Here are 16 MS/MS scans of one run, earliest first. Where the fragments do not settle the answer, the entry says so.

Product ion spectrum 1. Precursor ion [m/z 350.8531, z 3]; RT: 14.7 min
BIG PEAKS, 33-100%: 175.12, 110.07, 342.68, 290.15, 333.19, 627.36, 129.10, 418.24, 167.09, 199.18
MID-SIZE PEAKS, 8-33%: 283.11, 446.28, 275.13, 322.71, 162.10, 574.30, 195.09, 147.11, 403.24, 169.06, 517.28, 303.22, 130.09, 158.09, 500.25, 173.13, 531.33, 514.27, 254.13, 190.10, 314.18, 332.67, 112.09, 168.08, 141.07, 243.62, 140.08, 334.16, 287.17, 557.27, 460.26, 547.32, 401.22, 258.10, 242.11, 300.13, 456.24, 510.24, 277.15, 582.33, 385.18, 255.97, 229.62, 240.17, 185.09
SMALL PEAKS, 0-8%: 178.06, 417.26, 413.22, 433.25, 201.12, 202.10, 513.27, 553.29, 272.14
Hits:
#1 HHQTTLGTR (0.90)
Peak labels:
110.07 → imm H
112.09 → imm R-NH3
158.09 → y1-NH3+
175.12 → y1+
202.10 → b3++
243.62 → b4-H2O++
275.13 → b2+
333.19 → y3+
385.18 → b3-H2O+
446.28 → y4+
547.32 → y5+

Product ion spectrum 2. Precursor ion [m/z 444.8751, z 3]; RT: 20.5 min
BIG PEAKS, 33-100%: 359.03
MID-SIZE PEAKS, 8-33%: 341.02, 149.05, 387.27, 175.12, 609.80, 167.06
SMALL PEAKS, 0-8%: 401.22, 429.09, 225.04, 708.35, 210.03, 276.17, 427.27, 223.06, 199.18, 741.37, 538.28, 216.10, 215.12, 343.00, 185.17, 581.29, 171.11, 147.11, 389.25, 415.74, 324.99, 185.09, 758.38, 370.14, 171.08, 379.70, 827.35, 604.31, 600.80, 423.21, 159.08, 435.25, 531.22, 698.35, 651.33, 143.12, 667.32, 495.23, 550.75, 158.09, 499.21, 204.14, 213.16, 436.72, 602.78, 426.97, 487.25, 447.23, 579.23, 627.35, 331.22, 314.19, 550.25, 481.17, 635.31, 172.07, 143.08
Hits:
#1 GASQSGHGGFGNTR (0.90)
Peak labels:
158.09 → y1-NH3+
175.12 → y1+
215.12 → y4-H2O++
216.10 → b3+
276.17 → y2+
423.21 → y8++
447.23 → y4+
495.23 → y10++
550.25 → y11-H2O++
550.75 → y11-NH3++
602.78 → y12++
651.33 → y6+
708.35 → y7+
Looks chimeric with: LC[Carbamidomethyl]SM[Oxidation]C[Carbamidomethyl]EHPER [z=3] - y3+ 401.22, y4+ 538.28, y5+ 667.32, y6+ 827.35

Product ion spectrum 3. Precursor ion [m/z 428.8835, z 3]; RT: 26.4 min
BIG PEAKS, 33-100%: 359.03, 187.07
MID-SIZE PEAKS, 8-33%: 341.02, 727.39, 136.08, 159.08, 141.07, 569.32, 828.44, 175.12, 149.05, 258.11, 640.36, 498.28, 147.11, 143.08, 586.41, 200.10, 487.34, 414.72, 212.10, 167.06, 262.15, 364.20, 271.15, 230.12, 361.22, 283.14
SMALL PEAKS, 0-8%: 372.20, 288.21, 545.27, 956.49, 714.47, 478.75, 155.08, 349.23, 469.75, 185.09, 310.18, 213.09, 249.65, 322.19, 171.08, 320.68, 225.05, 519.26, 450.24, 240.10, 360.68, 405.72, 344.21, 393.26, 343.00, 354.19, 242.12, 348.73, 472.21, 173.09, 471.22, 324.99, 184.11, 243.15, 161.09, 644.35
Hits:
#1 ADAAGATSAAHVSR (0.99)
Peak labels:
143.08 → internal-AA
155.08 → internal-AT-H2O
159.08 → a2+
173.09 → internal-AT
175.12 → y1+
187.07 → b2+
200.10 → internal-AAG
230.12 → a3+
240.10 → b3-H2O+
249.65 → y4++
258.11 → b3+
262.15 → y2+
320.68 → y6++
361.22 → y3+
364.20 → y7++
405.72 → y8-H2O++
414.72 → y8++
450.24 → y9++
469.75 → y10-H2O++
478.75 → y10++
498.28 → y4+
569.32 → y5+
640.36 → y6+
727.39 → y7+
828.44 → y8+
956.49 → y10+

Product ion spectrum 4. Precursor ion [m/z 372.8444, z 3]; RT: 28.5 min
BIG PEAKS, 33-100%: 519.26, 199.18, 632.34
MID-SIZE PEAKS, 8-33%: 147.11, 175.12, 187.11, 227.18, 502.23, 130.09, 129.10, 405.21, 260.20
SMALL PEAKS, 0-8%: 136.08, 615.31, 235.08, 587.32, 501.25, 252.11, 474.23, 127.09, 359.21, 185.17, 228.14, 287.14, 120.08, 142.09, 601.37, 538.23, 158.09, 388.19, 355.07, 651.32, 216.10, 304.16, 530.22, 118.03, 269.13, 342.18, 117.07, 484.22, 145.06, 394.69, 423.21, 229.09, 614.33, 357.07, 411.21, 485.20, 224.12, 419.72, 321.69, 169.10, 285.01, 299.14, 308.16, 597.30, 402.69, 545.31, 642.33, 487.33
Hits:
#1 DVNHLDTM[Oxidation]R (0.90)
Peak labels:
158.09 → y1-NH3+
175.12 → y1+
187.11 → a2+
394.69 → y6++
423.21 → y3+
474.23 → y4-CH4SO+
501.25 → y8++
538.23 → y4+
587.32 → y5-CH4SO+
651.32 → y5+

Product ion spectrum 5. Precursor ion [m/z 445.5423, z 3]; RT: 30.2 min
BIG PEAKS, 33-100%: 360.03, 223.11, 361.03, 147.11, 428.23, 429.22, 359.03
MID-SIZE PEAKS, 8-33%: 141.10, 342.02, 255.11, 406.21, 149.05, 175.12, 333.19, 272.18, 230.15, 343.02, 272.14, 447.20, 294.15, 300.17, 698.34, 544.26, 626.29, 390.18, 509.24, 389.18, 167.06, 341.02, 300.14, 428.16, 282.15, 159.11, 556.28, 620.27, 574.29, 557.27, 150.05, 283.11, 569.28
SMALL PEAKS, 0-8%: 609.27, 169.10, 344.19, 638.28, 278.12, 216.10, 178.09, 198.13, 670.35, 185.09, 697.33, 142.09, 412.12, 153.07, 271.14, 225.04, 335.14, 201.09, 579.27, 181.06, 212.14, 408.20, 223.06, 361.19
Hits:
#1 KYNYGAETNM[Oxidation]K (0.99)
Peak labels:
147.11 → y1+
230.15 → y2-CH4SO+
294.15 → y2+
344.19 → y3-CH4SO+
389.18 → b3-NH3+
390.18 → y3-H2O+
406.21 → b3+
408.20 → y3+
509.24 → y4+
569.28 → b4+
574.29 → y5-CH4SO+
609.27 → b5-NH3+
620.27 → y5-H2O+
626.29 → b5+
638.28 → y5+
697.33 → b6+

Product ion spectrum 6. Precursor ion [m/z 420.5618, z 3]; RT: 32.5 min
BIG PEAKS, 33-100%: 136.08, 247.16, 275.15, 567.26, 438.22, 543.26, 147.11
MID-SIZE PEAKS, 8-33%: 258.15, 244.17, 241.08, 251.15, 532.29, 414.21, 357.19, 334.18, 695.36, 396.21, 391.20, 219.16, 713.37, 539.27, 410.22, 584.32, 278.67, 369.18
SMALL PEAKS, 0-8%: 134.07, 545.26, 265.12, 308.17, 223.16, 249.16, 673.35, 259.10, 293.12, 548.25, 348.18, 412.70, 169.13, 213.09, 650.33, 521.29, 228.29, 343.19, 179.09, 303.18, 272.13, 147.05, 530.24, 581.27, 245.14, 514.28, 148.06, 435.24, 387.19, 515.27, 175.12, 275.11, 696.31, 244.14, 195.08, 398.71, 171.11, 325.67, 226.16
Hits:
#1 FKDPVKDGEPK (0.90)
Peak labels:
147.11 → y1+
226.16 → y2-H2O+
244.17 → y2+
435.24 → y8++
545.26 → y5+
673.35 → y6+

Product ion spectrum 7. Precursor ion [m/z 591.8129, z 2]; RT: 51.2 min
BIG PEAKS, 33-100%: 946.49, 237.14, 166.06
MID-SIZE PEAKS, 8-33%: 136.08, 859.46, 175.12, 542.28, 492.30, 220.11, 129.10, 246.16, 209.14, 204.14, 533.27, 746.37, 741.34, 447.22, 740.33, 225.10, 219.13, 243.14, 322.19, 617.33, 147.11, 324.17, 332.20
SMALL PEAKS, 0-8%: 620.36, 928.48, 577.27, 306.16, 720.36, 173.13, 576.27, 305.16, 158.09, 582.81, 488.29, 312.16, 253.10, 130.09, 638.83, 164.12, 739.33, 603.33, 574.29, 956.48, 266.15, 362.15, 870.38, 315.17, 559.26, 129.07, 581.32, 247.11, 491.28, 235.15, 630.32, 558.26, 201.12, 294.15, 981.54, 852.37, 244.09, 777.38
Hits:
#1 VHSLEELEAR (0.99)
Peak labels:
158.09 → y1-NH3+
173.13 → internal-SL-CO
175.12 → y1+
201.12 → internal-SL
209.14 → a2+
219.13 → b2-H2O+
225.10 → internal-HS
237.14 → b2+
243.14 → internal-LE
246.16 → y2+
306.16 → b3-H2O+
324.17 → b3+
488.29 → y4+
533.27 → y9-H2O++
542.28 → y9++
582.81 → prec-H2O++
617.33 → y5+
746.37 → y6+
859.46 → y7+
928.48 → y8-H2O+
946.49 → y8+

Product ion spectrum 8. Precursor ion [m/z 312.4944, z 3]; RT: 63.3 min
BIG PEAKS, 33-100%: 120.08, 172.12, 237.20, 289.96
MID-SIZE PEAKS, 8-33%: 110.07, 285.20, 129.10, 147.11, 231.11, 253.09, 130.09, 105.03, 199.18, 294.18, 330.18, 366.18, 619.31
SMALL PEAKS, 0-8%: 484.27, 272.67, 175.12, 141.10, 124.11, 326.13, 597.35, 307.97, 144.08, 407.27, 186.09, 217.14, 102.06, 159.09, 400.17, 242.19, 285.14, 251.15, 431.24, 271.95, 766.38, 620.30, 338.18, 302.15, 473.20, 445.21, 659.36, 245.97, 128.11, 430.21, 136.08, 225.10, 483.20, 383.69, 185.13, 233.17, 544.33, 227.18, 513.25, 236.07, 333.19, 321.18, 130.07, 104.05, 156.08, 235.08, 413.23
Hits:
#1 EFDHLFK (0.99)
Peak labels:
102.06 → a1+
110.07 → imm H
120.08 → imm F
129.10 → y1-H2O+
130.09 → y1-NH3+
147.11 → y1+
272.67 → y4++
294.18 → y2+
321.18 → y5-H2O++
330.18 → y5++
366.18 → internal-DHL
400.17 → internal-FDH
407.27 → y3+
513.25 → internal-FDHL
544.33 → y4+
659.36 → y5+

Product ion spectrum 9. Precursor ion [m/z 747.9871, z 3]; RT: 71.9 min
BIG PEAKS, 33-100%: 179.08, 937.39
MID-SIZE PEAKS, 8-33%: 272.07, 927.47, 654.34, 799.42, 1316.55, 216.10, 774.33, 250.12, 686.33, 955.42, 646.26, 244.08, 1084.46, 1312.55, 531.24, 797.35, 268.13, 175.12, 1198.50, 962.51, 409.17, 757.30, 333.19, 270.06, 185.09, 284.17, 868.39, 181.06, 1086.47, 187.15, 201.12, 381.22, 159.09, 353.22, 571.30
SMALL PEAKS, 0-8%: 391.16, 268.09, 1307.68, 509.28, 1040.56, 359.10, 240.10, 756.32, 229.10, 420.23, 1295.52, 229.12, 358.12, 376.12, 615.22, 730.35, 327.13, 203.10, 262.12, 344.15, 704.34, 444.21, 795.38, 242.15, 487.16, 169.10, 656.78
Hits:
#1 [Gln->pyro-Glu]-QC[Carbamidomethyl]SQQTTLNNFYQDSC[Carbamidomethyl]HK (0.99)
Peak labels:
244.08 → a2+
272.07 → b2+
284.17 → y2+
359.10 → b3+
444.21 → y3+
487.16 → b4+
531.24 → y4+
615.22 → b5+
646.26 → y5+
656.78 → y10++
756.32 → y6-H2O+
757.30 → y6-NH3+
774.33 → y6+
937.39 → y7+
1084.46 → y8+
1198.50 → y9+
1295.52 → y10-NH3+
1312.55 → y10+

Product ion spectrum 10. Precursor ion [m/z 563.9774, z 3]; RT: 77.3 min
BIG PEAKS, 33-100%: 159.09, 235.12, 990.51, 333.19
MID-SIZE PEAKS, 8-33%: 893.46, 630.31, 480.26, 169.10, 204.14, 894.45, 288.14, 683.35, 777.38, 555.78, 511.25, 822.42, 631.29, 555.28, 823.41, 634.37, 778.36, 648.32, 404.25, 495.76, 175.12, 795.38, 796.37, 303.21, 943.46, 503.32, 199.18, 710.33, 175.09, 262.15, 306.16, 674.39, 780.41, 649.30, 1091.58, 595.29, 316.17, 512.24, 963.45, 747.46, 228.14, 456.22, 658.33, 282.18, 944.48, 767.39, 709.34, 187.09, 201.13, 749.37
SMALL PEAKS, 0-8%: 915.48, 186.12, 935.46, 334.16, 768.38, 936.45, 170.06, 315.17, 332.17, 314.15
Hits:
#1 VQSRPDPYLMVTVGK (0.90)
Peak labels:
186.12 → y2-H2O+
204.14 → y2+
228.14 → b2+
303.21 → y3+
315.17 → b3+
404.25 → y4+
503.32 → y5+
634.37 → y6+
683.35 → b6+
747.46 → y7+
780.41 → b7+
915.48 → a8+
943.46 → b8+
Looks chimeric with: HPALNDFWK [z=2] - b2+ 235.12, b3+ 306.16, y2+ 333.19, y3+ 480.26, y4+ 595.29, b6+ 648.32, y5+ 709.34, b7+ 795.38, y6+ 822.42, y7+ 893.46, y8+ 990.51

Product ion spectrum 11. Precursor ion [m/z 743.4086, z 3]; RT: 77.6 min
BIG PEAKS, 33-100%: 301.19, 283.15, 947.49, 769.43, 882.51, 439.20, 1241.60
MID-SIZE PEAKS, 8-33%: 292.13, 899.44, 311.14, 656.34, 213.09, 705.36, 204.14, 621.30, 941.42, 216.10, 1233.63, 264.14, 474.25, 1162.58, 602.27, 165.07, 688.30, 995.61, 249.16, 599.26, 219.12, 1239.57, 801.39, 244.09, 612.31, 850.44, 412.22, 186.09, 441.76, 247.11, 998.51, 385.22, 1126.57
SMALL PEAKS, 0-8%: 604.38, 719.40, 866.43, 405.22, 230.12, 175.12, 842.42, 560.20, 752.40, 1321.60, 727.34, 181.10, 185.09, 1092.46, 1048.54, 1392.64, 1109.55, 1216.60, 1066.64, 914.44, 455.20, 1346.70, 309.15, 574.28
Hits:
#1 KVENANILIANTPMDTDKIK (0.90)
Peak labels:
385.22 → b7++
441.76 → b8++
474.25 → y8++
560.20 → internal-PMDTD
604.38 → y5+
656.34 → b6+
688.30 → internal-PMDTDK
719.40 → y6+
752.40 → b7-NH3+
769.43 → b7+
850.44 → y7+
882.51 → b8+
947.49 → y8+
1048.54 → y9+
1066.64 → b10+
1162.58 → y10+
1216.60 → y11-NH3+
1233.63 → y11+
1346.70 → y12+

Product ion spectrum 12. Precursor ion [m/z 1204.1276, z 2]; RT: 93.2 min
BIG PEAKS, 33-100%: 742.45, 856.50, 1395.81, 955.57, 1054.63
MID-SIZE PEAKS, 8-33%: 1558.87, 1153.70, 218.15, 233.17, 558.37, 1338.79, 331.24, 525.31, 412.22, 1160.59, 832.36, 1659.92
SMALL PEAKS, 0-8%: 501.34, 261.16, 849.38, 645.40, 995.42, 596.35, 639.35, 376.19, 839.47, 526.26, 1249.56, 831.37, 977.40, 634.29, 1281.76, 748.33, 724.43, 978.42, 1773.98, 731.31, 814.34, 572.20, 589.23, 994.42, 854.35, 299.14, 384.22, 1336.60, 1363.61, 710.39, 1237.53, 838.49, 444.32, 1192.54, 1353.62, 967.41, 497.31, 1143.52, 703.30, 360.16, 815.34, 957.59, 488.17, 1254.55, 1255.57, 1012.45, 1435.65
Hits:
#1 FIDSGNNTYGGQVVVNPSGGLIAK (0.99)
Peak labels:
218.15 → y2+
233.17 → a2+
261.16 → b2+
299.14 → internal-NPS
331.24 → y3+
376.19 → b3+
384.22 → internal-GQVV
412.22 → internal-PSGGL
444.32 → y4+
501.34 → y5+
525.31 → internal-PSGGLI
558.37 → y6+
634.29 → b6+
645.40 → y7+
731.31 → b7-NH3+
742.45 → y8+
748.33 → b7+
831.37 → b8-H2O+
832.36 → b8-NH3+
838.49 → y9-H2O+
839.47 → y9-NH3+
849.38 → b8+
856.50 → y9+
955.57 → y10+
995.42 → b9-NH3+
1012.45 → b9+
1054.63 → y11+
1153.70 → y12+
1237.53 → b12-NH3+
1254.55 → b12+
1281.76 → y13+
1336.60 → b13-NH3+
1338.79 → y14+
1353.62 → b13+
1395.81 → y15+
1435.65 → b14-NH3+
1558.87 → y16+
1659.92 → y17+
1773.98 → y18+

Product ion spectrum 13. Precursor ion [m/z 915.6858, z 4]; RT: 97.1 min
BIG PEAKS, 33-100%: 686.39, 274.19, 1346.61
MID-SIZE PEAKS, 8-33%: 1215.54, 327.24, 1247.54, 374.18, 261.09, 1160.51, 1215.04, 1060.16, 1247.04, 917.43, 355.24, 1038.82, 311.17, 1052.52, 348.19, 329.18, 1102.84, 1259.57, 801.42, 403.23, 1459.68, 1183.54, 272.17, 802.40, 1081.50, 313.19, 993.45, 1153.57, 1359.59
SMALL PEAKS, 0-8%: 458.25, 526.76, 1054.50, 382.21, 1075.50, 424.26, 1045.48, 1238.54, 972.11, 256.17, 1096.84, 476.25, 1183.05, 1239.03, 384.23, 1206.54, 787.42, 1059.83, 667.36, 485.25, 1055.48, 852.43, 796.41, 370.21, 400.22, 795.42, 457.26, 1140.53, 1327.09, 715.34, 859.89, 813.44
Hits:
#1 VAAIQSIFISHPTGEMMQAM[Oxidation]AEM[Oxidation]THNDPSVEVR (0.60)
#2 VAAIQSIFISHPTGEMM[Oxidation]QAMAEM[Oxidation]THNDPSVEVR (0.05)
#3 VAAIQSIFISHPTGEMM[Oxidation]QAM[Oxidation]AEMTHNDPSVEVR (0.05)
#4 VAAIQSIFISHPTGEM[Oxidation]MQAMAEM[Oxidation]THNDPSVEVR (0.05)
#5 none of these (0.25)
Peak labels for the leading candidate:
256.17 → internal-AAI
274.19 → y2+
311.17 → internal-IQS-H2O
313.19 → internal-AIQ
327.24 → a4+
329.18 → internal-IQS
348.19 → internal-SIF
355.24 → b4+
384.23 → internal-AAIQ
400.22 → internal-AIQS
403.23 → y3+
476.25 → internal-QSIF
526.76 → y9++
686.39 → y6+
801.42 → y7+
859.89 → y15++
1052.52 → y9+
1059.83 → y28+++
1060.16 → y28+++ M+1
1153.57 → y10+
1215.04 → y22-CH4SO++
1215.54 → y22-CH4SO++ M+1
1238.54 → y22-NH3++
1247.04 → y22++
1247.54 → y22++ M+1

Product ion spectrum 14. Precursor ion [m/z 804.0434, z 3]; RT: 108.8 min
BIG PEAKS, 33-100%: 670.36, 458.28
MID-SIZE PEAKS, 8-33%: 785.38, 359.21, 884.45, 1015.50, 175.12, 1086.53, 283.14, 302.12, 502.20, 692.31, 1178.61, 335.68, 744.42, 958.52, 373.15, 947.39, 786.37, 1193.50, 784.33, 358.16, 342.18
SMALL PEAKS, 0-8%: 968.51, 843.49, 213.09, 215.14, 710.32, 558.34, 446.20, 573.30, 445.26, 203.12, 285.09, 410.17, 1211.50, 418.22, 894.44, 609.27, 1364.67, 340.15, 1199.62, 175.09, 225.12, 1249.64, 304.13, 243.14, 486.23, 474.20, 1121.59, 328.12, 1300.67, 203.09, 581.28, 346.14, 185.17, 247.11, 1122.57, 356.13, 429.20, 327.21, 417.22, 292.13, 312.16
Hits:
#1 WDAEPGQYYTLAMVDPDVPSR (0.99)
Peak labels:
175.09 → internal-AM-CO
175.12 → y1+
203.09 → internal-AM
213.09 → internal-DP
215.14 → internal-TL
283.14 → internal-PGQ
292.13 → internal-QY
302.12 → b2+
312.16 → internal-VDP
335.68 → y6++
342.18 → y3-NH3+
346.14 → internal-MVD
359.21 → y3+
373.15 → b3+
458.28 → y4+
474.20 → a4+
502.20 → b4+
573.30 → y5+
609.27 → internal-PGQYY
670.36 → y6+
710.32 → internal-PGQYYT
784.33 → b7+
785.38 → y7+
884.45 → y8+
947.39 → b8+
1015.50 → y9+
1086.53 → y10+
1193.50 → b10-H2O+
1199.62 → y11+
1211.50 → b10+
1300.67 → y12+

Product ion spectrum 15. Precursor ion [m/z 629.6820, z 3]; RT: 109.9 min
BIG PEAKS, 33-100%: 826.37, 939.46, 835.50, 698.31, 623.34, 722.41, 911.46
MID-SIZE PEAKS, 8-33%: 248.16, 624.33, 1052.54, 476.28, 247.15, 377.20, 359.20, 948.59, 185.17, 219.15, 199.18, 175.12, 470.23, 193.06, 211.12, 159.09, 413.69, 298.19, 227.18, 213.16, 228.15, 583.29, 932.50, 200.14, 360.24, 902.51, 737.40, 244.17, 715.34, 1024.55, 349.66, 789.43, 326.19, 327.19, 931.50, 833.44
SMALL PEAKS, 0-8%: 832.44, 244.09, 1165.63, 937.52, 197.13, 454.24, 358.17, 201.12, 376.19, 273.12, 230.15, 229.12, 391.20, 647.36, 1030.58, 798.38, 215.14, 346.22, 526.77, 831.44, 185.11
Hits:
#1 ARPEEDQLILVFVETK (0.99)
Peak labels:
185.17 → internal-LV-CO
199.18 → internal-LI-CO
201.12 → internal-VE-CO
211.12 → b2-NH3+
213.16 → internal-LV
219.15 → internal-VF-CO
227.18 → internal-LI
228.15 → b2+
229.12 → internal-VE
230.15 → y2-H2O+
244.09 → internal-DQ
247.15 → internal-VF
248.16 → y2+
346.22 → internal-VFV
349.66 → b6++
359.20 → y3-H2O+
376.19 → internal-FVE
377.20 → y3+
413.69 → b7++
454.24 → b4+
470.23 → b8++
476.28 → y4+
526.77 → b9++
583.29 → b5+
623.34 → y5+
698.31 → b6+
722.41 → y6+
798.38 → a7+
826.37 → b7+
835.50 → y7+
911.46 → a8+
939.46 → b8+
948.59 → y8+
1024.55 → a9+
1052.54 → b9+
1165.63 → b10+

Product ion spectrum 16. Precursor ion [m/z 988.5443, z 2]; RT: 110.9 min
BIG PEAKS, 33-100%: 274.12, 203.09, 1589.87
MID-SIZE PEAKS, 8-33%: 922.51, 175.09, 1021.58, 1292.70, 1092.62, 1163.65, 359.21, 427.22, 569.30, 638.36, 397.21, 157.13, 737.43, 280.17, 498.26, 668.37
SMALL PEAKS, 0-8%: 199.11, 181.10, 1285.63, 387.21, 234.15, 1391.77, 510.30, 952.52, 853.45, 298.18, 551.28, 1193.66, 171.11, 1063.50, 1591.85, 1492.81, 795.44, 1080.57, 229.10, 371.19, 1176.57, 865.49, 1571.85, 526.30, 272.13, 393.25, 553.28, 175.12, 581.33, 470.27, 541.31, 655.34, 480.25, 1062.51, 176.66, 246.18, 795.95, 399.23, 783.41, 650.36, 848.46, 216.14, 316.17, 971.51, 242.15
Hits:
#1 AMAIPTVEAAVGQVGAIYSK (0.90)
Peak labels:
171.11 → internal-AV
175.09 → a2+
181.10 → internal-PT-H2O
199.11 → internal-PT
203.09 → b2+
216.14 → y2-H2O+
234.15 → y2+
242.15 → internal-AAV
272.13 → internal-EAA
274.12 → b3+
280.17 → internal-PTV-H2O
298.18 → internal-PTV
316.17 → internal-MAI
359.21 → a4+
387.21 → b4+
397.21 → y3+
427.22 → internal-PTVE
498.26 → internal-PTVEA
510.30 → y4+
569.30 → internal-PTVEAA
581.33 → y5+
638.36 → y6+
737.43 → y7+
795.44 → y16++
848.46 → y8-NH3+
865.49 → y8+
922.51 → y9+
1021.58 → y10+
1092.62 → y11+
1163.65 → y12+
1292.70 → y13+
1391.77 → y14+
1492.81 → y15+
1571.85 → y16-H2O+
1589.87 → y16+

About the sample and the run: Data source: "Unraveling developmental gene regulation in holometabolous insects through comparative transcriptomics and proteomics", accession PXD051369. The analysed material came from Bombyx mori. Experimental condition: material: whole animal; time: egg, freshly laid (white); stage: egg. The digest was prepared with trypsin. Instrument: Orbitrap Exploris 480, HCD.